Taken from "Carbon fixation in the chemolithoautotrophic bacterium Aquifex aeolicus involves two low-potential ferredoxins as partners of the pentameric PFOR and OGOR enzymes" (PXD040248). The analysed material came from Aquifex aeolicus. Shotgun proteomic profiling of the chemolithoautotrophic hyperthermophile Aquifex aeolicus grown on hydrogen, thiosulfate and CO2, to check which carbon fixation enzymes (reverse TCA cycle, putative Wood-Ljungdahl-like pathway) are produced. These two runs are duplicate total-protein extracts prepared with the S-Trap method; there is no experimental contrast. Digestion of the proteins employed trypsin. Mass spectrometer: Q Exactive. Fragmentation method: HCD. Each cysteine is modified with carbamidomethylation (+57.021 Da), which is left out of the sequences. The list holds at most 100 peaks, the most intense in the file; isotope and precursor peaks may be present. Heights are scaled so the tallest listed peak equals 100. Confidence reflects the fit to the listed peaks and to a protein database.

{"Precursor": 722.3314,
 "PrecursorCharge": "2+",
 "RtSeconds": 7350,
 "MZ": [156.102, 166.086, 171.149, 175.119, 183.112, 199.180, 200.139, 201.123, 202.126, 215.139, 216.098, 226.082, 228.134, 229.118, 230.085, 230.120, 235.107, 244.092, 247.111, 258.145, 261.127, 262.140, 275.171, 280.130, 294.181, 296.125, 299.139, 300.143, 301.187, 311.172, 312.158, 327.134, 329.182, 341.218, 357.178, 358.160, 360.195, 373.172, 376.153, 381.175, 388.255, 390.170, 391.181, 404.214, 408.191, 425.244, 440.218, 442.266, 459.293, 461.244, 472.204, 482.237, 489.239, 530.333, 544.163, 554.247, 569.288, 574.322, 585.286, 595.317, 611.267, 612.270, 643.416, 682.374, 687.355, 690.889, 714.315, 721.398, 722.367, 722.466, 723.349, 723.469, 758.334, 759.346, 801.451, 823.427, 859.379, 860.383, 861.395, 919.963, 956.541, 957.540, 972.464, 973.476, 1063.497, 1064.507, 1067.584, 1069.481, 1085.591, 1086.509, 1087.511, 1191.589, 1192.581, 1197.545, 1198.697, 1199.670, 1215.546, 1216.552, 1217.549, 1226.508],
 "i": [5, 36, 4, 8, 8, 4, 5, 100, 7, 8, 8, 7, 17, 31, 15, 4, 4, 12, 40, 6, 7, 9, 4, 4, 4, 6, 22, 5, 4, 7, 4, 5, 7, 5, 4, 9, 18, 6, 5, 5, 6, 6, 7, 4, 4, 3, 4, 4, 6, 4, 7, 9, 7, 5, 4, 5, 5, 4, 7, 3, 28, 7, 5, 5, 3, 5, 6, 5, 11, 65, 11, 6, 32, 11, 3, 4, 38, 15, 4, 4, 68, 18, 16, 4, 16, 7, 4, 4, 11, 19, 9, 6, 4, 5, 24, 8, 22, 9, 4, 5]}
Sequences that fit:
1) DIENLTFGYEDK [90%]
Calculated monoisotopic mass: 1442.6565 Da
Precursor mass error: -5.7 ppm
Share of listed intensity explained: 38%
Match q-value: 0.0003
Organism: Aquifex aeolicus
Cleavage: one end was not made by the enzyme
Peak labels:
m/z 201.12: a2
m/z 202.13: a2 iso1
m/z 229.12: b2
m/z 230.12: b2 iso1
m/z 262.14: y2
m/z 311.17: int. NLT-18
m/z 329.18: int. NLT
m/z 357.18: int. IEN
m/z 358.16: b3
m/z 373.17: y3-18
m/z 391.18: y3
m/z 472.20: b4
m/z 554.25: y4
m/z 585.29: b5
m/z 611.27: y5
m/z 612.27: y5 iso1
m/z 758.33: y6
m/z 859.38: y7
m/z 860.38: y7 iso1
m/z 972.46: y8
m/z 973.48: y8 iso1
m/z 1069.48: y9-17
m/z 1086.51: y9
m/z 1087.51: y9 iso1
m/z 1197.55: y10-18
m/z 1215.55: y10
m/z 1216.55: y10 iso1
m/z 1217.55: y10 iso2